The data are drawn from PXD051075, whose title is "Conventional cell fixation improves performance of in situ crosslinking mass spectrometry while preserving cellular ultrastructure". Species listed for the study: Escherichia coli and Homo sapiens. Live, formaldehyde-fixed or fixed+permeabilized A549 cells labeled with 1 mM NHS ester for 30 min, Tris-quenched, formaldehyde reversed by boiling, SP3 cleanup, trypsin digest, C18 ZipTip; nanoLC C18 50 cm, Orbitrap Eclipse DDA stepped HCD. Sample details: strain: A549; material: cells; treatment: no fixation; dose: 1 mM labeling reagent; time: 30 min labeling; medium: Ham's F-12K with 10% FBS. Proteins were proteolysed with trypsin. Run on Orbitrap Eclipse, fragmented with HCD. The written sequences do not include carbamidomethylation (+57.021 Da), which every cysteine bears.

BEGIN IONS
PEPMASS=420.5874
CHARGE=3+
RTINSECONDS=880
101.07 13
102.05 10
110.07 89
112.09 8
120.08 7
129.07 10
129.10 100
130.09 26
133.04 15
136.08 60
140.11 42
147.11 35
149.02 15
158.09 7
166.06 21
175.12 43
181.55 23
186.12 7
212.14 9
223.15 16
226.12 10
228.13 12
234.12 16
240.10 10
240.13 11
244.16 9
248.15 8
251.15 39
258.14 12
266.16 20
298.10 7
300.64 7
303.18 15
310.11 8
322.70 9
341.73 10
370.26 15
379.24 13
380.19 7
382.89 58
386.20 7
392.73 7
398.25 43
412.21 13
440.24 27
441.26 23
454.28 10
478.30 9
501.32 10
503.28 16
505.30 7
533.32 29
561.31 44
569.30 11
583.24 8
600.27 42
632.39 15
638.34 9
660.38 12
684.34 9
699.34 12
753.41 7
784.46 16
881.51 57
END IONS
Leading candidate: LHKPPK[+56.0262]VQEK (very likely)
Precursor mass error: +0.5 ppm
Intensity explained: 43%
Taxon: Homo sapiens
Neutral mass: 1258.740 Da
Residues the ladder does not order: P5-K6, V7-E9
Annotated peaks:
ion	m/z
y(1)-H2O	129.10
imm H	110.07
y(9)³⁺	382.89
y(7)	881.51
b(2)	251.15
y(1)	147.11
y(1)-NH3	130.09
y(7)²⁺	441.26
y(6)	784.46
y(4)	503.28
a(2)	223.15
b(6)²⁺	379.24
imm Q	101.07
y(2)-H2O	258.14
imm E	102.05
int. PPK[+56.0262]V	478.30
y(8)²⁺	505.30
y(3)-H2O	386.20
y(6)²⁺	392.73